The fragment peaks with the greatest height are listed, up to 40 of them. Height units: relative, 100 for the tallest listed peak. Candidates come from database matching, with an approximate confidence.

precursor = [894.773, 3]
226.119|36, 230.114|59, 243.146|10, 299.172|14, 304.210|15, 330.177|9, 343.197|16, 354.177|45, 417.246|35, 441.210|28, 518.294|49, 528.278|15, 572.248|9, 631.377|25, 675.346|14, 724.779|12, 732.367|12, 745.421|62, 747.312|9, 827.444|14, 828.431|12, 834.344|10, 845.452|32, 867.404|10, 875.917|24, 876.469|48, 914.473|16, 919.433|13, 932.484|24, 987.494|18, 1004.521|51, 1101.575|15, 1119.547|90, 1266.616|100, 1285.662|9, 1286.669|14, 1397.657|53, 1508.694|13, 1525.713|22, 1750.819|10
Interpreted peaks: 417.246 [y3 +LER]; 518.294 [y4 +T]; 631.377 [y5 +L]; 745.421 [y6 +N]; 876.469 [y7 +M]; 1004.521 [y8 +Q]; 1119.547 [y9 +D]; 1266.616 [y10 +F]; 1397.657 [y11 +M]; 1525.713 [y12 +Q]; 1750.819 [y14 +PQ]; 875.917 [y14++]; 919.433 [y15++ +S]; 230.114 [b2 +TQ]; 343.197 [b3 +L]; 528.278 [b5 +GQ]; 675.346 [b6 +F]; 732.367 [b7 +G]; 845.452 [b8 +I]; 932.484 [b9 +S]; 1285.662 [b12 +PQQ]; 987.494 [y8-NH3]; 1508.694 [y12-NH3]; 867.404 [y14-NH3++]; 827.444 [b8-H2O]; 828.431 [b8-NH3]; 914.473 [b9-H2O]; 226.119 [int(PQ)]; 299.172 [int(QLG)]; 354.177 [int(PQQ)]; 441.210 [int(SPQQ)]; 747.312 [int(PQQMFD)]; 1286.669 [b12 isotope]
What it could be:
1. TQLGQFGISPQQMFDQMNLTLER 99%
Modifications: none
Elemental formula: C116H184N32O37S2
Monoisotopic mass: 2681.2942 Da
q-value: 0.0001
Source protein: Slr1915 protein (slr1915, P73113)
Position in protein: 76-98
Order not shown by the fragments: T1-Q2, G4-Q5, P10-Q11, L21-R23

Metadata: Origin (species): Synechocystis sp. PCC 6803 substr. GT-I. The study asks why oscillating transcription under day-night cycles does not translate into oscillating protein levels in cyanobacteria. Synechocystis sp. PCC 6803 was grown in a turbidostat photobioreactor under an artificial sinusoidal day-night light regime and sampled at five diurnal time points in duplicate. The runs are the shotgun proteomics layer of a transcriptome, translatome and proteome comparison. Conditions of this sample: strain: PCC 6803 substrain GT-I; material: cells; medium: BG-11; setting: turbidostat photobioreactor, artificial day-night light regime, 7% CO2. Digestion enzyme: trypsin. Spectra were acquired by HCD fragmentation; the instrument was Q Exactive HF.